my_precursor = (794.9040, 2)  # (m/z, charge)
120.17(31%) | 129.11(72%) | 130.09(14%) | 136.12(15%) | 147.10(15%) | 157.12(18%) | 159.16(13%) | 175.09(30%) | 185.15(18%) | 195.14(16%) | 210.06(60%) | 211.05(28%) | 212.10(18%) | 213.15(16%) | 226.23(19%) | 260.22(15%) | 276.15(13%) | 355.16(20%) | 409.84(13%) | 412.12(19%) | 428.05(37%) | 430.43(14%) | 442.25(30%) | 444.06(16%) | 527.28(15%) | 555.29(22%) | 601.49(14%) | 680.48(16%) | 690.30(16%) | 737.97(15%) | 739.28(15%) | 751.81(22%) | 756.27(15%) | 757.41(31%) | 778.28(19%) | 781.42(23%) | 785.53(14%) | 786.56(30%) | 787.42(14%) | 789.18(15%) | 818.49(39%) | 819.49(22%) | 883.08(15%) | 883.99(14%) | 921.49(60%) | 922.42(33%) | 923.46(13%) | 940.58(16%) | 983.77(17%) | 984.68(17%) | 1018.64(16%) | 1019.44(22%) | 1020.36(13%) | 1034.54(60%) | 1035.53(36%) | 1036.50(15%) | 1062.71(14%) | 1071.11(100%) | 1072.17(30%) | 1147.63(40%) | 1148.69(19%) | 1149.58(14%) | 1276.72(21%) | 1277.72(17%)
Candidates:
1. SPQELLCGASLISDR (0.99)
Modified residues: none; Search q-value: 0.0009; Observed mass: 1587.793 Da
Marked peaks: y1 = 175.09, y6 = 690.30, y8 = 818.49, y8 2+ = 409.84, y9 = 921.49, y10 = 1034.54, y11 = 1147.63, y12 = 1276.72, b2 = 185.15, b4 = 442.25, b5 = 555.29, a5 = 527.28, a2 or y1-H2O = 157.12, y8 M+1 = 819.49, y9 M+1 = 922.42, y10 M+1 = 1035.53, y11 M+1 = 1148.69, y12 M+1 = 1277.72

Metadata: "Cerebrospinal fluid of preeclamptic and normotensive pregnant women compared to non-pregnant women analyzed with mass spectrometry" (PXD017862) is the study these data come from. The biological material was derived from Homo sapiens. Sample conditions: material: cerebrospinal fluid. Peptides were generated by digestion with trypsin. Instrument and fragmentation method: Orbitrap Fusion Lumos, HCD. Low-resolution MS/MS; allow 0.5 m/z on fragment masses.